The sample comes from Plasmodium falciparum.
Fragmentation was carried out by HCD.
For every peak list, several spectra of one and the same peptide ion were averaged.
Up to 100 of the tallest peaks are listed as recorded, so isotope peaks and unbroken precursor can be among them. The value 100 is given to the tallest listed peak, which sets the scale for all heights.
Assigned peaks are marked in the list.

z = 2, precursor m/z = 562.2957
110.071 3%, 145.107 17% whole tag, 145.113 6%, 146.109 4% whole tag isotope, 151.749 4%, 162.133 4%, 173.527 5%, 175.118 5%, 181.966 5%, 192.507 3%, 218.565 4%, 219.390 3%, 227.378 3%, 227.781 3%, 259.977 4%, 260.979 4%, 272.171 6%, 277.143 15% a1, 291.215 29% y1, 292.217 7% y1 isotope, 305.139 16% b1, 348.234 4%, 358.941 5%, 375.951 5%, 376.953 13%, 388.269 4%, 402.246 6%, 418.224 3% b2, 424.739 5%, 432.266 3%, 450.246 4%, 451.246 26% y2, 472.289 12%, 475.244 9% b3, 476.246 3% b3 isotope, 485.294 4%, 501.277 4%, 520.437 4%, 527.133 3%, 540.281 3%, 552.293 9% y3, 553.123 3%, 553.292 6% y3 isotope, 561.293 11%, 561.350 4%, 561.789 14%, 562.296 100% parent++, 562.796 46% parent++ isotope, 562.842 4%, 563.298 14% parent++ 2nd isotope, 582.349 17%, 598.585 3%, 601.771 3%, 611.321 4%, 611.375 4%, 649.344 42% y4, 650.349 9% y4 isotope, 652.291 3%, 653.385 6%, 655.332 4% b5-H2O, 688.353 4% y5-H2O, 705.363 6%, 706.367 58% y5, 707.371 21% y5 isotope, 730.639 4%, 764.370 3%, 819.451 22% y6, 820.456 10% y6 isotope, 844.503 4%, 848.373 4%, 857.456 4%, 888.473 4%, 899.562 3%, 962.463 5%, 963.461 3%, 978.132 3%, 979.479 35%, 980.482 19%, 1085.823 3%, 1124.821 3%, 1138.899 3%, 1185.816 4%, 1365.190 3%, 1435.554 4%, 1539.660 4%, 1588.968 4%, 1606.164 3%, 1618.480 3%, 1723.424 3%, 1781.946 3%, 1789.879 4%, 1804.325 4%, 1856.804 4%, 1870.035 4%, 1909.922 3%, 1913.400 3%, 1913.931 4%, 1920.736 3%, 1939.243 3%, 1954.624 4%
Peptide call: [iTRAQ4plex]-C[Carbamidomethyl]LGPTC[Carbamidomethyl]K[iTRAQ4plex] (0.99)
PTMs: an iTRAQ 4-plex tag on the N-terminus, carbamidomethylation on C1, carbamidomethylation on C6 and an iTRAQ 4-plex tag on K7
Elemental formula: C41[13C]6H82N12[15N]2O13S2
Calculated monoisotopic mass: 1122.5769 Da
Intensity explained: 54%
Residues the ladder does not order: none